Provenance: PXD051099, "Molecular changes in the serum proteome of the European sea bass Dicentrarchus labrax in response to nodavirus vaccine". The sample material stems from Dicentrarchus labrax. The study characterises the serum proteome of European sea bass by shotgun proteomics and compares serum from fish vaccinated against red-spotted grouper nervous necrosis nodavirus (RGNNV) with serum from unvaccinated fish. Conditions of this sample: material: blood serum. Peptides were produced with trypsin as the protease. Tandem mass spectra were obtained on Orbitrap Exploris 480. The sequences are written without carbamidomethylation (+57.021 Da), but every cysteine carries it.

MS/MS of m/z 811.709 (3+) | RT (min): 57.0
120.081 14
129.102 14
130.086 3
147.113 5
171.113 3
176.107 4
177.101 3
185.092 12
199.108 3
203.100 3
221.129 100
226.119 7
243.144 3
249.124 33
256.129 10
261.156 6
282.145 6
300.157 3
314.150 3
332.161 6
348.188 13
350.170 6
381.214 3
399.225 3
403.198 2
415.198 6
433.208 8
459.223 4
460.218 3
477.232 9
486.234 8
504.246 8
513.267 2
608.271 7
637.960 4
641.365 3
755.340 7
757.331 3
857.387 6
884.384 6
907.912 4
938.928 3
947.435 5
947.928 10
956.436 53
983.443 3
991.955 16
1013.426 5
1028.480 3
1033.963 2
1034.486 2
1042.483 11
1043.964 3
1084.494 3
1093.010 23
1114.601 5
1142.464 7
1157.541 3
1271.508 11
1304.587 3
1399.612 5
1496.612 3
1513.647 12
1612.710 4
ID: TFTTAPTTVNKEEEEFMESNK (0.99)
Molecular formula: C104H161N25O40S; Share of listed intensity explained: 84%; Cleavages seen: 19 of 20; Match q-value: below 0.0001; Protein match: Hephaestin (cp, A0A8C4EIT7); Position in protein: 585-605
Ions assigned: {"a2": 221.129, "y16^2": 956.436, "b2": 249.124, "y19^2": 1093.010, "y17^2": 991.955, "y1-18": 129.102, "F immonium": 120.081, "y3": 348.188, "y12": 1513.647, "y10": 1271.508, "y18^2": 1042.483, "y16-17^2": 947.928, "y4": 477.232, "b4-18": 433.208, "b5-18": 504.246, "y5": 608.271, "y6": 755.340, "y9": 1142.464, "b3": 350.170, "b3-18": 332.161, "y2": 261.156, "internal PTT-18": 282.145, "y14^2": 857.387, "y7": 884.384, "y8": 1013.426, "y16-18^2": 947.435, "y11": 1399.612, "y1": 147.113, "y15^2": 907.912, "y13": 1612.710, "y4-18": 459.223, "y19-17^2": 1084.494, "internal PTT": 300.157, "y2-18": 243.144, "y12^2": 757.331, "internal PT": 199.108, "y17-17^2": 983.443, "internal PTTV": 399.225, "y1-17": 130.086, "internal PTTVNK": 641.365, "internal PT-28": 171.113, "y12-17": 1496.612, "y20-18^2": 1157.541, "y18-17^2": 1033.963, "internal PTTVN": 513.267}